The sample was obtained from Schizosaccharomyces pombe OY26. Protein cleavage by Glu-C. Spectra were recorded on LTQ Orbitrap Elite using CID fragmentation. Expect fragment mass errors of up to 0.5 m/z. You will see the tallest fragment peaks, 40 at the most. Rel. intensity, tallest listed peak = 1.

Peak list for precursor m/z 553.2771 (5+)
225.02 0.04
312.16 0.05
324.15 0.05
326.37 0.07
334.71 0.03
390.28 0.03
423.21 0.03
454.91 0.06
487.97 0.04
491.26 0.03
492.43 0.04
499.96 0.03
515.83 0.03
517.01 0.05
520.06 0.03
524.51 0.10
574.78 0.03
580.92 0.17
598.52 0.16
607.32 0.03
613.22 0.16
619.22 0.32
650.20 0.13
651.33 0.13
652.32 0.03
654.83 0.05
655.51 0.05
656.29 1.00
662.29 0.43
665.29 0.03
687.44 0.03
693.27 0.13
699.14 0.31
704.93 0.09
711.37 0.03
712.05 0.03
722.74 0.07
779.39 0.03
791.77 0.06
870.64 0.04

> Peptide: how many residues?
Number of residues: 23.

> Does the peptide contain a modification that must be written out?
Reportable modification: yes; carbamidomethylation on C12.

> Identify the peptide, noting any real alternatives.
SHVVDLQEDGTC(+57.02)LLYIDRHLIHE, probability 99%

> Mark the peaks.
662.29 y16 3+ or b12-H2O 2+; 619.22 y15 3+; 580.92 y14 3+; 613.22 y15-H2O 3+; 598.52 y9 2+; 651.33 b6; 704.93 y17 3+; 324.15 b3; 870.64 y14 2+; 225.02 b2; 423.21 b4; 652.32 b6 13C; 779.39 b7; 390.28 b7 2+; 711.37 y11 2+

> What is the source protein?
3-isopropylmalate dehydratase (leu2, O14289), residues 18 to 40.